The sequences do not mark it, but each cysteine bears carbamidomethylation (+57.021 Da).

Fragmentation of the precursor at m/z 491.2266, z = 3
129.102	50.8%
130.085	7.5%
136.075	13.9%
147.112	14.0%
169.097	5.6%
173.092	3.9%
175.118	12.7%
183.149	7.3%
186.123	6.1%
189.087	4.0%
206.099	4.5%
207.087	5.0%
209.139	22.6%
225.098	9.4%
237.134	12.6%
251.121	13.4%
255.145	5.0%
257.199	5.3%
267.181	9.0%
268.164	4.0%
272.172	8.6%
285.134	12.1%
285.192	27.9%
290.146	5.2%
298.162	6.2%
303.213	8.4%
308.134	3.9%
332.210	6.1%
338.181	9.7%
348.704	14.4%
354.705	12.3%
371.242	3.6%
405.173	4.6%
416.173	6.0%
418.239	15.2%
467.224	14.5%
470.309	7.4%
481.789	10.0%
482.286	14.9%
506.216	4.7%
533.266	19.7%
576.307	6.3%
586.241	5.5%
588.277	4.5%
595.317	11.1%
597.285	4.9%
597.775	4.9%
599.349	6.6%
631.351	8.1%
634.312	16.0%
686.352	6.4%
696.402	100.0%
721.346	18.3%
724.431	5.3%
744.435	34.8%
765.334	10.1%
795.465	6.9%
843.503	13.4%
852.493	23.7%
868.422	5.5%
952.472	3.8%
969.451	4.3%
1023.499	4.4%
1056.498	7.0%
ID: MFHSTFSTDDRK
Estimated confidence: 0.99
Elemental formula: C63H94N18O21S | Calculated mass: 1470.6562 Da | Error: +1.2 ppm | Matched intensity: 26% | Bond coverage: 9 of 11 | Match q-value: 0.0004 | Precursor neutral mass: 1470.658 Da
Annotation:
129.102,y1-H2O
130.085,y1-NH3
147.112,y1
251.121,a2
303.213,y2
416.173,b3
418.239,y3
533.266,y4
586.241,b5-H2O
588.277,y10-H2O²⁺
597.285,y10²⁺
634.312,y5
721.346,y6
969.451,y8
1056.498,y9

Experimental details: Proteolytic enzyme: trypsin. Instrument for these spectra: Orbitrap Fusion Lumos.